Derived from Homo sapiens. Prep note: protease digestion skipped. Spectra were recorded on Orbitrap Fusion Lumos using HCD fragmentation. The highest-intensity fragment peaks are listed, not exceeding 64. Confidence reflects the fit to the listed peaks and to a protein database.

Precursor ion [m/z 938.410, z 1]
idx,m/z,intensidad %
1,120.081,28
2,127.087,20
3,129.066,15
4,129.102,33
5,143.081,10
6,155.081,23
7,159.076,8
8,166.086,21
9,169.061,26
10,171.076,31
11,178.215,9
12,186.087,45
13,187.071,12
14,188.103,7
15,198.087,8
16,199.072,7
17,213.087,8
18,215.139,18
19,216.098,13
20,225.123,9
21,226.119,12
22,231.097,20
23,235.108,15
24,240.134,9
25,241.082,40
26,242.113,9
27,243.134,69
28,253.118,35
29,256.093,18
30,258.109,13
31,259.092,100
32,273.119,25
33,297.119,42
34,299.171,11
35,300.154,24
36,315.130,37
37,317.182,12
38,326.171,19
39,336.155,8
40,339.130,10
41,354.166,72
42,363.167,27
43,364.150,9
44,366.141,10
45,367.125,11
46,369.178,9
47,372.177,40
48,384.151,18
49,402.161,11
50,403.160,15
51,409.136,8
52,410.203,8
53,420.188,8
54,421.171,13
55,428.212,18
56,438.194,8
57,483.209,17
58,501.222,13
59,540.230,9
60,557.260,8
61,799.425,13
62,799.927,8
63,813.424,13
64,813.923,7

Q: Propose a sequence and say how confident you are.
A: EELEGQSF (confident)

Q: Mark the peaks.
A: 166.086 y1, 253.118 y2, 438.194 y4, 259.092 b2, 372.177 b3, 501.222 b4, 235.108 y2-H2O, 363.167 y3-H2O, 420.188 y4-H2O, 421.171 y4-NH3, 483.209 b4-H2O, 540.230 b5-H2O, 231.097 a2, 273.119 internal-GQS, 297.119 internal-EGQ-H2O, 300.154 internal-LEG, 315.130 internal-EGQ, 402.161 internal-EGQS, 428.212 internal-LEGQ, 120.081 Imm-F